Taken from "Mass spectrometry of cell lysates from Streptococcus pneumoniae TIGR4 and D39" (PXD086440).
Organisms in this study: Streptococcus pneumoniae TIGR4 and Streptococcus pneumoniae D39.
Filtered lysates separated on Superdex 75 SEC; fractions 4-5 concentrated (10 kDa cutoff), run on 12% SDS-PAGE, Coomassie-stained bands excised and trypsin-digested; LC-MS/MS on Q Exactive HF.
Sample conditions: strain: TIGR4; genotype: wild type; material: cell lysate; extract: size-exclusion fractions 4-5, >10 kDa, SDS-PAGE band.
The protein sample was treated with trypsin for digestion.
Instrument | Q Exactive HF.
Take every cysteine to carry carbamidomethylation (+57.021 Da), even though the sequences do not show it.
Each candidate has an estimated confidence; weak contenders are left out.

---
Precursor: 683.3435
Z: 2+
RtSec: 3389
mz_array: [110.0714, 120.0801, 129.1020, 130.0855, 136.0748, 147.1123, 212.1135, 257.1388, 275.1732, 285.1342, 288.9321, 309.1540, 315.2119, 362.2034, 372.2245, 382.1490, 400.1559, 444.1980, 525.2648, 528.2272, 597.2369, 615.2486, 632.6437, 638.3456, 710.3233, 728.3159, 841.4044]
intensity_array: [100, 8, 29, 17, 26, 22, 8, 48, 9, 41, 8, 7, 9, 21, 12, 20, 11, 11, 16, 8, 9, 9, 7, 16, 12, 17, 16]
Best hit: HFDQSILYSQK [99%]
Modified residues: none; Molecular formula: C62H92N16O19; Precursor error: -0.0 ppm; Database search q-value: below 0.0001; From protein: Hydroxymethylglutaryl-CoA synthase (mvaS, A0A0H2ZLW5); Protein positions: 271-281; Taxon: Streptococcus pneumoniae; Neutral mass: 1364.672 Da
Fragment assignments: 147.11 y1; 275.17 y2; 362.20 y3; 525.26 y4; 638.35 y5; 285.13 b2; 400.16 b3; 528.23 b4; 615.25 b5; 841.40 b7; 129.10 y1-H2O; 130.09 y1-NH3; 382.15 b3-H2O; 597.24 b5-H2O; 710.32 b6-H2O; 257.14 a2; 110.07 imm H; 120.08 imm F; 136.07 imm Y